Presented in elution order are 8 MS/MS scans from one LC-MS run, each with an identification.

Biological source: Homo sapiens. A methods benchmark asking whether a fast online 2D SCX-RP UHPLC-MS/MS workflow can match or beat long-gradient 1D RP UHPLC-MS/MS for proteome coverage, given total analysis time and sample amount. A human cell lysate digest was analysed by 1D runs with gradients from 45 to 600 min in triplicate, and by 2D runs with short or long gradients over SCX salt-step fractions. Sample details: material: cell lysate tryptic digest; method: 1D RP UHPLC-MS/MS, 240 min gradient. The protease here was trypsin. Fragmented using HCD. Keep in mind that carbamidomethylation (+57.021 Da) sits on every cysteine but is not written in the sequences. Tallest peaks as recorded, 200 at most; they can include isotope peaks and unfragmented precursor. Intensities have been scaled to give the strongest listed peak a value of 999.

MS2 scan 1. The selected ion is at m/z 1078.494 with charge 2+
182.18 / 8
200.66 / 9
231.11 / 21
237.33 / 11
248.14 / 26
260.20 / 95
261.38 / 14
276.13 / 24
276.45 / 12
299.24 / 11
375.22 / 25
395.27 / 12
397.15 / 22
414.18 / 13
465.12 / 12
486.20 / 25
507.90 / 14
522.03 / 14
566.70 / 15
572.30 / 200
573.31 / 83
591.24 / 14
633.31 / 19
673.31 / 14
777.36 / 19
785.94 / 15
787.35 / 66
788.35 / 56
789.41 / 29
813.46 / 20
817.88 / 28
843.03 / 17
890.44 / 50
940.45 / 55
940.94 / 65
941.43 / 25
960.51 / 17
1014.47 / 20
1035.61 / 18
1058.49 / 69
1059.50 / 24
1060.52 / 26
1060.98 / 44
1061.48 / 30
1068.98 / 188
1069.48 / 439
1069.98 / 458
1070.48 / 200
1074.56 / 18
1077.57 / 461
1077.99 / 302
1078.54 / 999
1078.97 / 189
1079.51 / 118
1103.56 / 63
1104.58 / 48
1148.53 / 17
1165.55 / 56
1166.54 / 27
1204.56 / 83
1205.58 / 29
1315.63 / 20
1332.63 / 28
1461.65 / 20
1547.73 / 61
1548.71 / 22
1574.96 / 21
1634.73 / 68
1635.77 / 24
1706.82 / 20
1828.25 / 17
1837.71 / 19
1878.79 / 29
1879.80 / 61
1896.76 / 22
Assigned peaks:
mz,ion
248.14,a2
260.20,y2
276.13,b2
375.22,y3
591.24,b6-NH3
633.31,y5
817.88,y14 2+
890.44,y7
1068.98,prec-H2O 2+
1069.48,prec-NH3 2+
1069.98,prec-NH3 2+ isotope
1070.48,prec-NH3 2+ 2nd isotope
1077.99,prec 2+
1204.56,y10
1205.58,y10 isotope
1332.63,y11
1547.73,y13
1634.73,y14
First choice: QFSSASSQQGQEEKEEDLK via the M+1 peak 85%

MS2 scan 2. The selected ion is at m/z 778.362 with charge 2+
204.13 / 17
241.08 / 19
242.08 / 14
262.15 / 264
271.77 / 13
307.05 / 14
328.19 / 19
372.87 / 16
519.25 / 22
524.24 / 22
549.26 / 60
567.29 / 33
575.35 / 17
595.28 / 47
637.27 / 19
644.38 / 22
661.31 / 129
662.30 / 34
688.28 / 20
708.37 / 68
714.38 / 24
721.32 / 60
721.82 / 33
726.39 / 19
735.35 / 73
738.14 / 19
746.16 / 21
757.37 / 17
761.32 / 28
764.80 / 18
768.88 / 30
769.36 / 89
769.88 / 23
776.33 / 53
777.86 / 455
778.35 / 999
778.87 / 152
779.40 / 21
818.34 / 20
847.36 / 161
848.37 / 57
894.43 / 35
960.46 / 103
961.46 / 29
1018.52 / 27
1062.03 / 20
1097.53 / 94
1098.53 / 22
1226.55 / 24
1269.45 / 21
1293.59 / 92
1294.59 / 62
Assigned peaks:
mz,ion
262.15,y2
524.24,y4
549.26,y9 2+
567.29,a5
595.28,b5
661.31,y5
662.30,y5 isotope
708.37,b6
721.32,y12 2+
721.82,y12 2+ isotope
768.88,prec-H2O 2+
769.36,prec-NH3 2+
776.33,y6
777.86,prec 2+
847.36,y7
848.37,y7 isotope
894.43,b8
960.46,y8
961.46,y8 isotope
1097.53,y9
1098.53,y9 isotope
1226.55,y10
1293.59,b11
1294.59,b11 isotope
First choice: ISQEHLADHFDSR via the M+1 peak 90%

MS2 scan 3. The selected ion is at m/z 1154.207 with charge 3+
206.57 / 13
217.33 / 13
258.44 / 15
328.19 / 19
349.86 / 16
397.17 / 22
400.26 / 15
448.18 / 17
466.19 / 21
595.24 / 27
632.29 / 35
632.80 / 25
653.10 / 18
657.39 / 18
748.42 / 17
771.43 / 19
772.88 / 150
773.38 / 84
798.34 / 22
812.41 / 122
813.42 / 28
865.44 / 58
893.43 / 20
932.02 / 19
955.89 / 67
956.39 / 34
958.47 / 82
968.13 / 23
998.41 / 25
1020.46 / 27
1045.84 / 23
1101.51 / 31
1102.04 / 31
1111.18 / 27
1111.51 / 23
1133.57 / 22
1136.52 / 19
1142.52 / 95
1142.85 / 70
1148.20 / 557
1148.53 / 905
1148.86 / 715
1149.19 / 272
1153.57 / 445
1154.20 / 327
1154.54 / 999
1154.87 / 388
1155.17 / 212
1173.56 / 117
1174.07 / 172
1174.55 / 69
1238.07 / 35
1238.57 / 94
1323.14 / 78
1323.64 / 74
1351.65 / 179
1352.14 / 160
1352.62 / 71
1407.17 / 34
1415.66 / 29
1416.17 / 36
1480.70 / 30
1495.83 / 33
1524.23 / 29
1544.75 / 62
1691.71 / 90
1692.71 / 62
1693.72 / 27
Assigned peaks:
mz,ion
397.17,b4-H2O
632.29,y10 2+
772.88,y13 2+
773.38,y13 2+ isotope
798.34,b8-H2O
865.44,y15 2+
958.47,y17 2+
1136.52,y22-NH3 2+
1148.20,prec-H2O 3+
1148.53,prec-H2O 3+ isotope
1148.86,prec-H2O 3+ 2nd isotope
1149.19,prec-H2O 3+ 3rd isotope
1154.20,prec 3+
1154.54,prec 3+ isotope
1154.87,prec 3+ 2nd isotope
1173.56,y23 2+
1174.07,y23 2+ isotope
1238.07,y24 2+
1238.57,y24 2+ isotope
1323.14,y26 2+
1323.64,y26 2+ isotope
1351.65,y27 2+
1352.14,y27 2+ isotope
1407.17,y28-NH3 2+
1415.66,y28 2+
1416.17,y28 2+ isotope
1544.75,y13
First choice: EPTSSEQGGLEGSGSAAGEGKPALSEEERQEQTK 90%

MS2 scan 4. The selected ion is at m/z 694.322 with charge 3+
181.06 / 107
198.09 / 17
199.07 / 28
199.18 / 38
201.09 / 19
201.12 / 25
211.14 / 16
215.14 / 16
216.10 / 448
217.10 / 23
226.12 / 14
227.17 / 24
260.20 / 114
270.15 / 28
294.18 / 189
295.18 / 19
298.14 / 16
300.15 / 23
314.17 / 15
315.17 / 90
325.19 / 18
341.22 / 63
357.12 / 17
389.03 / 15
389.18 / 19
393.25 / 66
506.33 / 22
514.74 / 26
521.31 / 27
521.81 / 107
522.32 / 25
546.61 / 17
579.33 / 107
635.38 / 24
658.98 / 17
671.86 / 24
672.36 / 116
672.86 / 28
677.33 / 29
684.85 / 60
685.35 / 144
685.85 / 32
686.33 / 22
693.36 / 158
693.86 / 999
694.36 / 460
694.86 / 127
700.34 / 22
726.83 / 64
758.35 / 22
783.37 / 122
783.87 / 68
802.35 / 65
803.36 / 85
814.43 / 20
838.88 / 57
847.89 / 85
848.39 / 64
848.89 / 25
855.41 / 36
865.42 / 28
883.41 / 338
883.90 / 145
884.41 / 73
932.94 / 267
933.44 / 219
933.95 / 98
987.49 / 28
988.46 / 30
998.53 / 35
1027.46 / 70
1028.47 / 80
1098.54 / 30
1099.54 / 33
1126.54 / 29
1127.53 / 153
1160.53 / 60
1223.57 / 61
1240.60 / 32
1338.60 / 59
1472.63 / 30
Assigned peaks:
mz,ion
198.09,b2-H2O
199.07,b2-NH3
201.09,int. AE
216.10,b2
217.10,b2 isotope
294.18,y2
295.18,y2 isotope
298.14,b3-NH3
300.15,int. VAE
314.17,int. AEL
315.17,b3
393.25,y3
506.33,y4
635.38,y5
726.83,y12 2+
783.37,y13 2+
783.87,y13 2+ isotope
838.88,y14-H2O 2+
847.89,y14 2+
848.39,y14 2+ isotope
848.89,y14 2+ 2nd isotope
883.41,y15 2+
883.90,y15 2+ isotope
884.41,y15 2+ 2nd isotope
932.94,y16 2+
933.44,y16 2+ isotope
933.95,y16 2+ 2nd isotope
988.46,y17-NH3 2+
1223.57,y10
1338.60,y11
First choice: SQVAELNDDDKDDEIVFK via the M+1 peak 90%

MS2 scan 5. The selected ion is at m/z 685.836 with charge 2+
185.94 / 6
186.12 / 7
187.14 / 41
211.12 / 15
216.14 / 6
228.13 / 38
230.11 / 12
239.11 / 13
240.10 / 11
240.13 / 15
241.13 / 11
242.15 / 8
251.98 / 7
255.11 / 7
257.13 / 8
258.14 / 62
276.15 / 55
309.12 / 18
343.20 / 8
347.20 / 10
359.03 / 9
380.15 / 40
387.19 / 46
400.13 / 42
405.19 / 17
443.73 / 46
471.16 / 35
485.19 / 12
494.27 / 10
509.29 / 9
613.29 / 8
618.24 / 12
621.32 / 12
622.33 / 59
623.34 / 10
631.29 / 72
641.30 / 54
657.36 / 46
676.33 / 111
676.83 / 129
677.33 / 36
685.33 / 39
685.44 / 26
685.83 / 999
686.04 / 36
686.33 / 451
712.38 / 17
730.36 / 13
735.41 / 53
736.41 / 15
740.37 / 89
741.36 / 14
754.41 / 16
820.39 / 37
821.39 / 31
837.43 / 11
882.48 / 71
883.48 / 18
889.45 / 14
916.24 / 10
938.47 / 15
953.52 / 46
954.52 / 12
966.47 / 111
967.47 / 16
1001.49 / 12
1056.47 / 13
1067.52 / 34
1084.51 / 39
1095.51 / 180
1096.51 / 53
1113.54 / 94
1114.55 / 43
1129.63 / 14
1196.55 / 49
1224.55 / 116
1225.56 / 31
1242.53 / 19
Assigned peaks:
mz,ion
239.11,b2-H2O
240.10,b2-NH3
257.13,b2
347.20,y3
400.13,b3-NH3
471.16,b4-NH3
494.27,y4
618.24,b5-NH3
622.33,y5
623.34,y5 isotope
676.33,prec-H2O 2+
676.83,prec-NH3 2+
677.33,prec-NH3 2+ isotope
735.41,y6
736.41,y6 isotope
882.48,y7
883.48,y7 isotope
953.52,y8
954.52,y8 isotope
1113.54,y9
1114.55,y9 isotope
First choice: QQCAFIQFATR via the M+1 peak 90%

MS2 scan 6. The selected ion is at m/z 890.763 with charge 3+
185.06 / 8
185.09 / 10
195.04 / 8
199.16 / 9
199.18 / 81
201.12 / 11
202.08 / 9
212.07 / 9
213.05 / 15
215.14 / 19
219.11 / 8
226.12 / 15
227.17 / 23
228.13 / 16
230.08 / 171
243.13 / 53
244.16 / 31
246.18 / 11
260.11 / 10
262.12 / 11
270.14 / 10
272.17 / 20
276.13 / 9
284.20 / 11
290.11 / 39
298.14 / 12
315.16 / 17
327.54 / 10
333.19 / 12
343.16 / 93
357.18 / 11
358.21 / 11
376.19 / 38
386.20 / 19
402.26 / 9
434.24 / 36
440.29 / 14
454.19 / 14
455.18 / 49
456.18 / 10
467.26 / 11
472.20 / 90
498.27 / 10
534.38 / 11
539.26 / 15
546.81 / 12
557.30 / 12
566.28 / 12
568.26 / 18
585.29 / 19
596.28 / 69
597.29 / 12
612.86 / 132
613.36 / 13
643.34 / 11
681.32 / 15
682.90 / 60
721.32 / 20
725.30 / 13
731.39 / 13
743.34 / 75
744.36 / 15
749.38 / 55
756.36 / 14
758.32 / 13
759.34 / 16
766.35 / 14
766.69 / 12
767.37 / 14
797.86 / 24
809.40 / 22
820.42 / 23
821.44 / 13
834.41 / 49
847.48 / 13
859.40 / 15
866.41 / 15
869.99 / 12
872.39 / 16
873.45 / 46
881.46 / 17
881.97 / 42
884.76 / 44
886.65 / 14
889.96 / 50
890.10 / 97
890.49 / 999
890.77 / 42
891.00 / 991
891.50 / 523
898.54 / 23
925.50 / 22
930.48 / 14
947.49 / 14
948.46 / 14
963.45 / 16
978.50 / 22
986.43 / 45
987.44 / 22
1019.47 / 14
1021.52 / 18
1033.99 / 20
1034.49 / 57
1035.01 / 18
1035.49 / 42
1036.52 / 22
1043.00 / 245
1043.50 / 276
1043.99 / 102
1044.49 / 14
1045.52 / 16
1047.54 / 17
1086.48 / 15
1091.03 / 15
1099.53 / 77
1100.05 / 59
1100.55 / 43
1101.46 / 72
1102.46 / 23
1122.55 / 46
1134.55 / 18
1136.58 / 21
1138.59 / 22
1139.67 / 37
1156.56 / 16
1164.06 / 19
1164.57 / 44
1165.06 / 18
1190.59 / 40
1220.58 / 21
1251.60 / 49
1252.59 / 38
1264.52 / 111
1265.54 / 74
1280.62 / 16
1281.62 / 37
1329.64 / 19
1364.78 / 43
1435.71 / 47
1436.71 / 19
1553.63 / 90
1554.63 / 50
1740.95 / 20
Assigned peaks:
mz,ion
202.08,a2
212.07,b2-H2O
213.05,b2-NH3
230.08,b2
315.16,a3
333.19,y2
343.16,b3
357.18,int. NLE
386.20,int. QASV
434.24,y3
454.19,b4-H2O
455.18,b4-NH3
456.18,b4-NH3 isotope
472.20,b4
557.30,a5
568.26,b5-NH3
585.29,b5
749.38,y6
820.42,y7
884.76,prec-NH3 3+
930.48,y8-H2O
1033.99,y19-H2O 2+
1034.49,y19-NH3 2+
1043.00,y19 2+
1043.50,y19 2+ isotope
1043.99,y19 2+ 2nd isotope
1044.49,y19 2+ 3rd isotope
1091.03,y20-NH3 2+
1099.53,y20 2+
1122.55,y10
1164.06,y21 2+
1164.57,y21 2+ isotope
1251.60,y11
1435.71,y13
1436.71,y13 isotope
First choice: DNLELPSAEHQAIESSQASVETWK via the M+1 peak 90%

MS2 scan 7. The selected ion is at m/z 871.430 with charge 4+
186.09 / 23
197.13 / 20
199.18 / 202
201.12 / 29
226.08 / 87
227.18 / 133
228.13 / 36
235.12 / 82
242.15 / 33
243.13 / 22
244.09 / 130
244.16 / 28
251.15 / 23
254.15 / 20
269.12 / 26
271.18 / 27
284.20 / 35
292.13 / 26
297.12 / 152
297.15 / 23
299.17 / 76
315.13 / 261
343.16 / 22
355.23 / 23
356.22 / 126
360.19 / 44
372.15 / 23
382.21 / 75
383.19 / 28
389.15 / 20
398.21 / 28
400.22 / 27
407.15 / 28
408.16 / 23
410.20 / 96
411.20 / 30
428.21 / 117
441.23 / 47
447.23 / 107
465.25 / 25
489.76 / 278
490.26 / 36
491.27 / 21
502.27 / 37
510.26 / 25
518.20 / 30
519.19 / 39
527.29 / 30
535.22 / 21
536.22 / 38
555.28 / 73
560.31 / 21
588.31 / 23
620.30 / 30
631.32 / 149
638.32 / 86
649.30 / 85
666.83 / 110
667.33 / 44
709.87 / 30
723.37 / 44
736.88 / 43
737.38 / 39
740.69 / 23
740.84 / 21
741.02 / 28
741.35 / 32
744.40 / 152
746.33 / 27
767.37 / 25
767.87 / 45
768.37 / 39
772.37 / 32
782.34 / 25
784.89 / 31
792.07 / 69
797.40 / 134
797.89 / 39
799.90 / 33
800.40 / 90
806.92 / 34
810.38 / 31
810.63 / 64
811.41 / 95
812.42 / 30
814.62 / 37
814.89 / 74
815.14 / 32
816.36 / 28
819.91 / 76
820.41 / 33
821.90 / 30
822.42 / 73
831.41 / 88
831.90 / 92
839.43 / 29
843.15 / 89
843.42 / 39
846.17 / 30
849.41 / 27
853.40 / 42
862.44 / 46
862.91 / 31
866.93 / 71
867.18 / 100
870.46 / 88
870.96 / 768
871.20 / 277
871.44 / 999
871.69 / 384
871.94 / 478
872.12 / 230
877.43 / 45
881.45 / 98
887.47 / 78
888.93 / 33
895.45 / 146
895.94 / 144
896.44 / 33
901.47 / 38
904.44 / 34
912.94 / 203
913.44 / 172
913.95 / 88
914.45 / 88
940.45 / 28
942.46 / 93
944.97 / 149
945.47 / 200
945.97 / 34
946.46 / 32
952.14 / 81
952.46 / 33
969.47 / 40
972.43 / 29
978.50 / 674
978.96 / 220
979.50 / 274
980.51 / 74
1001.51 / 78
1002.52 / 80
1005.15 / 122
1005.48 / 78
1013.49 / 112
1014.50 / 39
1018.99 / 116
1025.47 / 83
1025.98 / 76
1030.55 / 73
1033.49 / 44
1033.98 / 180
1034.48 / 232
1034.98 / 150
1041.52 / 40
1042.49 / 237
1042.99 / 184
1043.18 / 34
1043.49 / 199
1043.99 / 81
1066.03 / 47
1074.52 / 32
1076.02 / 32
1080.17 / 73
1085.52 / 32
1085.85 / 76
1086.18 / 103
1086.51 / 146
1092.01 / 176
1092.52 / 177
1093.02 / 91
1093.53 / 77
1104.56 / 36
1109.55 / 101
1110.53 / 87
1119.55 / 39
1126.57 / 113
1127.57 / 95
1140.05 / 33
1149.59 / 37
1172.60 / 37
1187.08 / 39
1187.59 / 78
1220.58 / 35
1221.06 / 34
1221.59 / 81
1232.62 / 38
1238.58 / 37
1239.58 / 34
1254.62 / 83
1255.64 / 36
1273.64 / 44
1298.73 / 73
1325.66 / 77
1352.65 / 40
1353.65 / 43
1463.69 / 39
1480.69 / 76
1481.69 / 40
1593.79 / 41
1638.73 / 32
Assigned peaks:
mz,ion
199.18,a2
227.18,b2
228.13,int. QV
235.12,int. PH
242.15,int. IQ
243.13,int. IE
244.09,int. DQ
251.15,int. HI
343.16,int. DQV
356.22,b3
372.15,int. QNE
441.23,y7 2+
489.76,y8 2+
490.26,y8 2+ isotope
502.27,y4
555.28,y9 2+
631.32,y5
638.32,b10 2+
666.83,b11 2+
667.33,b11 2+ isotope
723.37,b12 2+
740.84,y12 2+
744.40,y6
797.40,y13 2+
797.89,y13 2+ isotope
822.42,b14-H2O 2+
831.41,b14 2+
866.93,prec-NH3 4+
867.18,prec-NH3 4+ isotope
877.43,b7-NH3
881.45,y7
895.45,b15 2+
944.97,b16 2+
945.47,b16 2+ isotope
945.97,b16 2+ 2nd isotope
978.50,y8
979.50,y8 isotope
980.51,y8 2nd isotope
1001.51,b17 2+
1005.15,y25 3+
1005.48,y25 3+ isotope
1018.99,y17 2+
1041.52,b8
1085.85,y27 3+
1086.18,y27 3+ isotope
1086.51,y27 3+ 2nd isotope
1109.55,y9
1187.08,b20 2+
1187.59,b20 2+ isotope
1220.58,y10-H2O
1238.58,y10
1239.58,y10 isotope
1352.65,y11
1353.65,y11 isotope
1463.69,y12-NH3
1480.69,y12
1481.69,y12 isotope
1593.79,y13
First choice: IIELCHQFPHGITDQVIQNEMPHIEAQQR via the M+1 peak 85%

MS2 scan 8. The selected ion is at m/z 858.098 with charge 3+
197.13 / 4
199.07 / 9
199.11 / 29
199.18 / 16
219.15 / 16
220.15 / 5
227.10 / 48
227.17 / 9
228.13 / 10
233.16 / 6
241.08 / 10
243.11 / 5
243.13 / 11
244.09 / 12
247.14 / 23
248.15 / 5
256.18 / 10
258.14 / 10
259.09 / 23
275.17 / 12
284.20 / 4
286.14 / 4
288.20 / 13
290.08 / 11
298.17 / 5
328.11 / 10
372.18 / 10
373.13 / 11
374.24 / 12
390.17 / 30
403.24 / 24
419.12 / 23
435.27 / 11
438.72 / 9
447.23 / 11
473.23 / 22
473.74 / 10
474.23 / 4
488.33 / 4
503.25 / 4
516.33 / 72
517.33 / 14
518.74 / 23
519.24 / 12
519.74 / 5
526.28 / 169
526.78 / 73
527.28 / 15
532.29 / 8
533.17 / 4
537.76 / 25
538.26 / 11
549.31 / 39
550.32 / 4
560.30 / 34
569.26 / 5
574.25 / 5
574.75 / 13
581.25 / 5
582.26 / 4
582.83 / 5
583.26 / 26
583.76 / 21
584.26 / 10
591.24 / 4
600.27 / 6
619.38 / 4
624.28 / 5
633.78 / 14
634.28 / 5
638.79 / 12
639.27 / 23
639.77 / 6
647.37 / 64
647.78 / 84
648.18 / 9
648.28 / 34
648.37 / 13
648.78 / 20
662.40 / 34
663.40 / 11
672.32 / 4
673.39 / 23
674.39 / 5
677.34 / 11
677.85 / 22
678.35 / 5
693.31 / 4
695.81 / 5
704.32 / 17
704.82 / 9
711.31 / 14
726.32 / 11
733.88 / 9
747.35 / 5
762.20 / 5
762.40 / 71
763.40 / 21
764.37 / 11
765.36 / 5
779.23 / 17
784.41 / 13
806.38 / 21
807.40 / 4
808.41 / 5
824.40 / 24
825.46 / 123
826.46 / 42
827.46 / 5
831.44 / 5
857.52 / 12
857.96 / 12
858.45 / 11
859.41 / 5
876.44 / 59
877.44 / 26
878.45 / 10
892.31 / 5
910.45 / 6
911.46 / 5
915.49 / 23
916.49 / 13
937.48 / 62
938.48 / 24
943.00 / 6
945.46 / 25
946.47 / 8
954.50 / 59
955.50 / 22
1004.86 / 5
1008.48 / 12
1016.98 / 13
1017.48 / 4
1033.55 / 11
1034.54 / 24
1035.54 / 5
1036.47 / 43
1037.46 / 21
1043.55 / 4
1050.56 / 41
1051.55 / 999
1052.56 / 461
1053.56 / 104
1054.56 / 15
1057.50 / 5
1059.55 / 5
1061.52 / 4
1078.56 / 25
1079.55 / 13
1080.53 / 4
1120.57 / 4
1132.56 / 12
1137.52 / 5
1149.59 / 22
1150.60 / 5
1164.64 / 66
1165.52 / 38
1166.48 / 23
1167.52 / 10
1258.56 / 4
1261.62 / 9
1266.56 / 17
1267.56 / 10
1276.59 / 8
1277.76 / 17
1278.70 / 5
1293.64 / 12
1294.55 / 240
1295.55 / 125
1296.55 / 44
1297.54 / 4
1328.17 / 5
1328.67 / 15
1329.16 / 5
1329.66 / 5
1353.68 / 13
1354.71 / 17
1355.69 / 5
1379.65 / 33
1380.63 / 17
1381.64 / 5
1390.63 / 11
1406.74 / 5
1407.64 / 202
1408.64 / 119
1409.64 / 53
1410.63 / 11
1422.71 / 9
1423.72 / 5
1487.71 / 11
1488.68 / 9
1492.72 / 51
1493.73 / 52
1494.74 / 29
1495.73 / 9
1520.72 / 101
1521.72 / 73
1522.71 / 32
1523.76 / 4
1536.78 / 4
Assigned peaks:
mz,ion
199.11,int. PE-CO
199.18,int. LI-CO
219.15,int. VF-CO
220.15,int. VF-CO isotope
227.10,int. PE
227.17,int. LI
228.13,int. LN
241.08,int. EE-H2O
243.13,int. EL
247.14,int. VF
248.15,int. VF isotope
256.18,b2
259.09,int. EE
288.20,y2
290.08,int. CE
372.18,int. EEL
390.17,int. PEY
403.24,b3
419.12,int. CEE
435.27,y3
438.72,b7 2+
488.33,a4
516.33,b4
517.33,b4 isotope
518.74,b8 2+
519.24,b8 2+ isotope
526.28,y8 2+
526.78,y8 2+ isotope
527.28,y8 2+ 2nd isotope
532.29,y4-NH3
533.17,int. NCEE
549.31,y4
550.32,y4 isotope
574.25,b9-H2O 2+
574.75,b9-NH3 2+
582.83,y9 2+
583.26,b9 2+
583.76,b9 2+ isotope
584.26,b9 2+ 2nd isotope
619.38,a5
639.27,b10-NH3 2+
647.37,b5
647.78,b10 2+
648.28,b10 2+ isotope
648.78,b10 2+ 2nd isotope
662.40,y5
663.40,y5 isotope
695.81,b11-NH3 2+
704.32,b11 2+
704.82,b11 2+ isotope
762.40,b6
763.40,b6 isotope
764.37,int. PEYLNF
765.36,int. PEYLNF isotope
825.46,y6
826.46,y6 isotope
876.44,b7
877.44,b7 isotope
878.45,b7 2nd isotope
937.48,y7-NH3
938.48,y7-NH3 isotope
954.50,y7
955.50,y7 isotope
1008.48,a8
1033.55,y8-H2O
1034.54,y8-NH3
1035.54,y8-NH3 isotope
1036.47,b8
1051.55,y8
1052.56,y8 isotope
1053.56,y8 2nd isotope
1054.56,y8 3rd isotope
1137.52,a9
1164.64,y9
1165.52,b9
1266.56,a10
1267.56,a10 isotope
1294.55,b10
1295.55,b10 isotope
1296.55,b10 2nd isotope
1379.65,a11
1407.64,b11
1408.64,b11 isotope
1409.64,b11 2nd isotope
1410.63,b11 3rd isotope
1492.72,a12
1493.73,a12 isotope
1494.74,a12 2nd isotope
1520.72,b12
1521.72,b12 isotope
First choice: RVFIMDNCEELIPEYLNFIR via the M+1 peak 90%